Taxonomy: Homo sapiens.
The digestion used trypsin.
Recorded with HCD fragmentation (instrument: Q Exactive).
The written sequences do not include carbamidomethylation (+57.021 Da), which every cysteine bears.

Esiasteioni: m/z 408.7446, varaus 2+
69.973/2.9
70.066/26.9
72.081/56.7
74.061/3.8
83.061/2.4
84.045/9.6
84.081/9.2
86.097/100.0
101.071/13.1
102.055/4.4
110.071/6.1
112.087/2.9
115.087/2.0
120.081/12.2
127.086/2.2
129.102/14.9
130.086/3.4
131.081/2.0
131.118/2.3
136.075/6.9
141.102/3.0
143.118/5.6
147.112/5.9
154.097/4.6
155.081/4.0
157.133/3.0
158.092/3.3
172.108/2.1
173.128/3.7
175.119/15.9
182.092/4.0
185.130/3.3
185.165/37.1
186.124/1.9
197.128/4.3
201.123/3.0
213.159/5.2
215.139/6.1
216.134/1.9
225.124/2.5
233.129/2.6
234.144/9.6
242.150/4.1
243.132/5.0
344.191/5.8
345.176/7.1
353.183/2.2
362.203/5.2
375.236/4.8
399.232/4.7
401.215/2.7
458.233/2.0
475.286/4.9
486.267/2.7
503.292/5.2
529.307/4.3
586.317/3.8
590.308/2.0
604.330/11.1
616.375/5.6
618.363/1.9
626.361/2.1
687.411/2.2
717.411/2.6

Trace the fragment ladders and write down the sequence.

Neutral mass 815.475 Da (precursor m/z 408.7446, 2+).

y series, reading in from the C-terminus, initial value water plus a proton (19.018):
y1 147.112: +128.094 = K
y2 234.144: +87.032 = S
y3 362.203: +128.059 = Q
y4 475.286: +113.083 = L/I
y5 604.330: +129.044 = E
y6 717.411: +113.081 = L/I
Remainder from the last y ion to MH+: 99.07 = V

The matched sequence, VIEIQSK, has a theoretical mass of 815.475 Da. The steps do not tell L from I, so the letters chosen there are not shown by the ladders.

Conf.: 99%
Explained peaks: imm L/I = 86.097; imm V = 72.081; a2 = 185.165; y1-H2O = 129.102; imm Q = 101.071; y5 = 604.330; y2 = 234.144; imm E-H2O = 84.045; imm K-NH3 = 84.081; y3-NH3 = 345.176; internal IE-CO = 215.139; y1 = 147.112; y3-H2O = 344.191; y3 = 362.203; b2 = 213.159; internal IE = 243.132; y4 = 475.286; imm E = 102.055; internal IQ = 242.150; y5-H2O = 586.317; y1-NH3 = 130.086; y6 = 717.411; internal IE-H2O = 225.124; y2-H2O = 216.134